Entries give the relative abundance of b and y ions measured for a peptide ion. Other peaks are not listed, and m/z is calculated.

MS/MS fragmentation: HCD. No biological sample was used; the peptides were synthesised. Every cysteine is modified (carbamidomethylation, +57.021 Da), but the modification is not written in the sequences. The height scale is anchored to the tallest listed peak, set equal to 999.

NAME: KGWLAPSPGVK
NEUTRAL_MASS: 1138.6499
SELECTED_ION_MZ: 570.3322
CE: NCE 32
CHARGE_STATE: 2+
mz           rel_int      Annotation
--------------------------------------
147.113      336          y1
186.124      149          b2
246.181      86           y2
292.674      8            y6^2+
303.203      59           y3
370.708      5            b7^2+
372.203      211          b3
400.255      743          y4
447.745      36           b9^2+
477.774      13           y9^2+
485.287      269          b4
487.287      94           y5
497.279      48           b10^2+
556.324      373          b5
584.340      999          y6
653.377      17           b6
655.377      852          y7
740.409      202          b7
768.461      477          y8
837.462      10           b8
894.483      280          b9
954.541      216          y9
993.552      188          b10
1011.562     605          y10

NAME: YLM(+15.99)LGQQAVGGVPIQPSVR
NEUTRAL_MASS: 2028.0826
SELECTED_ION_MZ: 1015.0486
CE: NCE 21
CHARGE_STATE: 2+
mz           rel_int      Annotation
--------------------------------------
175.119      45           y1
274.187      8            y2
277.155      6            b2
424.190      70           b3
458.272      476          y4
537.274      31           b4
586.331      152          y5
594.296      27           b5
699.415      8            y6
722.354      58           b6
796.468      999          y7
803.457      15           y16^2+
850.413      76           b7
876.975      61           y17^2+
895.536      42           y8
921.450      103          b8
952.557      90           y9
1009.579     383          y10
1020.518     233          b9
1077.540     53           b10
1108.647     140          y11
1134.561     47           b11
1179.684     114          y12
1233.630     493          b12
1307.743     79           y13
1435.802     27           y14
1443.766     53           b14
1492.823     47           y15
1571.825     125          b15
1605.907     31           y16
1854.978     7            b18

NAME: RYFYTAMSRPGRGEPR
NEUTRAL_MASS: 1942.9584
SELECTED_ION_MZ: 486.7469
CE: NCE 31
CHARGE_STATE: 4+
mz           rel_int      Annotation
--------------------------------------
175.119      85           y1
272.172      794          y2
320.172      34           b2
337.853      19           y9^3+
366.179      22           b5^2+
381.533      19           y10^3+
384.709      80           y7^2+
405.212      24           y11^3+
438.895      34           y12^3+
458.236      56           y4
467.240      286          b3
493.249      42           y13^3+
496.251      105          b12^3+
506.276      49           y9^2+
515.258      23           b13^3+
542.272      101          y14^3+
558.272      999          b14^3+
571.796      35           y10^2+
588.785      31           b9^2+
590.623      34           b15^3+
596.626      205          y15^3+
607.315      50           y11^2+
630.303      186          b4
637.311      58           b10^2+
657.838      44           y12^2+
731.351      74           b5
739.370      22           y13^2+
802.388      55           b6
812.904      13           y14^2+
894.436      11           y15^2+